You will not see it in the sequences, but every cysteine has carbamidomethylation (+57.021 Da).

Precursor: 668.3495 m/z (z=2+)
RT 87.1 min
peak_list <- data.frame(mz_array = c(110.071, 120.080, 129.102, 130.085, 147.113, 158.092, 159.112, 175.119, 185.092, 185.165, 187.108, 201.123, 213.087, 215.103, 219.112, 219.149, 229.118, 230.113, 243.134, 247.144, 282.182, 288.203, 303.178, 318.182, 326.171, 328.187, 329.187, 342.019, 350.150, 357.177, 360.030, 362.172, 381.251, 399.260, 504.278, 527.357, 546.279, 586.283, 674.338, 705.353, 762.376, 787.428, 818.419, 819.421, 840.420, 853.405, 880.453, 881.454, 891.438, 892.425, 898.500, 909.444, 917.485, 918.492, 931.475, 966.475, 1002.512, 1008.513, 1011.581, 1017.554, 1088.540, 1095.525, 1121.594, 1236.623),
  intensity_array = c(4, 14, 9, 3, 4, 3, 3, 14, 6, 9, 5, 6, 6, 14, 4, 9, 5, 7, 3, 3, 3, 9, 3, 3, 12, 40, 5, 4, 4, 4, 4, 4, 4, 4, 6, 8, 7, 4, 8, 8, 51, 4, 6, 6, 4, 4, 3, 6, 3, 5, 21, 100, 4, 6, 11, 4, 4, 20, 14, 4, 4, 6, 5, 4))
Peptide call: VDLVFGSNSELR
Match confidence: 0.99
Modified residues: none; Chemical formula: C58H94N16O20; Calculated mass: 1334.6830 Da; Bond coverage: 9 of 11; Taxon: Mycobacterium tuberculosis; Measured neutral mass: 1334.684 Da; Order not fixed by the main ion series: S7-N8, S9-E10
Fragment ions: {"y1": 175.119, "y2": 288.203, "y4": 504.278, "y6": 705.353, "y7": 762.376, "y8": 909.444, "y9": 1008.513, "y10": 1121.594, "y11": 1236.623, "b2": 215.103, "b3": 328.187, "y1-NH3": 158.092, "y8-H2O": 891.438, "y8-NH3": 892.425, "a2": 187.108, "internal DL-CO": 201.123, "internal VF-CO": 219.149, "internal DL": 229.118, "internal EL": 243.134, "internal VF": 247.144, "F immonium": 120.080}
Probably mixed in: DPILGQADGPLIK, 2+, precursor 668.88. Ions: y1 147.113, b2 213.087, b3 326.171, y5 527.357, y9 898.500, y10 1011.581

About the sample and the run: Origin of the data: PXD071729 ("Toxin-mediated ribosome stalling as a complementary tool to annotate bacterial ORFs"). Source species: Mycobacterium tuberculosis H37Rv. Proteins were proteolysed with trypsin. Spectrometer: Orbitrap Eclipse.